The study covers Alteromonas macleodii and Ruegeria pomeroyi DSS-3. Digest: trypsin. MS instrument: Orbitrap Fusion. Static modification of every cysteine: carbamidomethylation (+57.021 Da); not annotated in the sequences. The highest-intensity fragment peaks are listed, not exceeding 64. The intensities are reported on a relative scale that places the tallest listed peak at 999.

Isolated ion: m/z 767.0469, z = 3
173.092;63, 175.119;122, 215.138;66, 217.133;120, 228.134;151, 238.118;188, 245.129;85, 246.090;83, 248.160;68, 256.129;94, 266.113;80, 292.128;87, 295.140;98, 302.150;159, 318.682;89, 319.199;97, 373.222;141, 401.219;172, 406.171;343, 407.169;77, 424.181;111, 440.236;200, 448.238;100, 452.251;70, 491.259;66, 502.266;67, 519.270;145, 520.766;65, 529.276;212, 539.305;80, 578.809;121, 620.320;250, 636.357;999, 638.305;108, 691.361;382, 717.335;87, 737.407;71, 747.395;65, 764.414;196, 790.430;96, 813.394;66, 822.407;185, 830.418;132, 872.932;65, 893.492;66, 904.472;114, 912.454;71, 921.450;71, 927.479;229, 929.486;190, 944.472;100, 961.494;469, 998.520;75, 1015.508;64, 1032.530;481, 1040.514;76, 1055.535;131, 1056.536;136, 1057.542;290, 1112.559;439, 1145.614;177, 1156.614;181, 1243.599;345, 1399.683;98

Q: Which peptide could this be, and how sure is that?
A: EGPGTLTPFGVMGGAYQPVGHAR
ID confidence: firm

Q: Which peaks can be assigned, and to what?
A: 175.119 = y1, 440.236 = y4, 539.305 = y5, 636.357 = y6, 318.682 = y6^2, 764.414 = y7, 927.479 = y8, 998.520 = y9, 1055.535 = y10, 1112.559 = y11, 1243.599 = y12, 1399.683 = y14, 822.407 = y16^2, 872.932 = y17^2, 1056.536 = b11, 747.395 = y7-NH3, 266.113 = b3-H2O, 424.181 = b5-H2O, 256.129 = a3, 246.090 = int(MGG), 292.128 = int(GAY), 302.150 = int(PFG), 401.219 = int(PFGV)